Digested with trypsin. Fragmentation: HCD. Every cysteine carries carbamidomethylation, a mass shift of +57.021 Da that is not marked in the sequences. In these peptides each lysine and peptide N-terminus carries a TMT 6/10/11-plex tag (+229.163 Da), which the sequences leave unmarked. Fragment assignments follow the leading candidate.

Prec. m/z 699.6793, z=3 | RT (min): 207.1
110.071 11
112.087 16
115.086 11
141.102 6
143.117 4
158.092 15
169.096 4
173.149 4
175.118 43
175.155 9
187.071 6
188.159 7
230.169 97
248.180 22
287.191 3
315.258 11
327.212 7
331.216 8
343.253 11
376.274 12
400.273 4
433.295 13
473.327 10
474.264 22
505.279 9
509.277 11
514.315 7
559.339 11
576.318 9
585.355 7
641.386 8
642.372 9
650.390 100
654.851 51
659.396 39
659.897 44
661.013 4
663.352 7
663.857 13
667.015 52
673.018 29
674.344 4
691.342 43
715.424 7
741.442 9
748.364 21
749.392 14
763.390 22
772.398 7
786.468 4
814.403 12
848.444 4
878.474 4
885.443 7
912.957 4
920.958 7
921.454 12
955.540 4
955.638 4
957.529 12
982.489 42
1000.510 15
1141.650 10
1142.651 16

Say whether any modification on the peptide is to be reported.
Yes, specifically phosphorylation on S12.

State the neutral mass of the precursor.
The value is 2096.016 Da, the product of (m/z − 1.00728) and 3.

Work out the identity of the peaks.
ion	m/z
y1	175.12
y4	474.26
y6	674.34
b1	331.22
b3	505.28
b4	576.32
b5	691.34
b6	748.36
b8^2	509.28
y1-NH3	158.09
y8-H3PO4	814.40
y9-H3PO4	885.44
y10-H3PO4	982.49
y13-H3PO4^2	654.85
b12-H3PO4^2	663.35
b14-H3PO4^2	763.39
b16-H3PO4^2	848.44
b17-H3PO4^2	912.96
prec-H3PO4^3	667.02
internal GLR	327.21
imm(R-NH3)	112.09
whole tag	230.17

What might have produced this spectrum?
TSSADGLRPAAS(+79.97)AELGER 0.99

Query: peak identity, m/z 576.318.
At m/z 576.318: b4, corresponding to the first 4 residues (TSSA), charge 1+.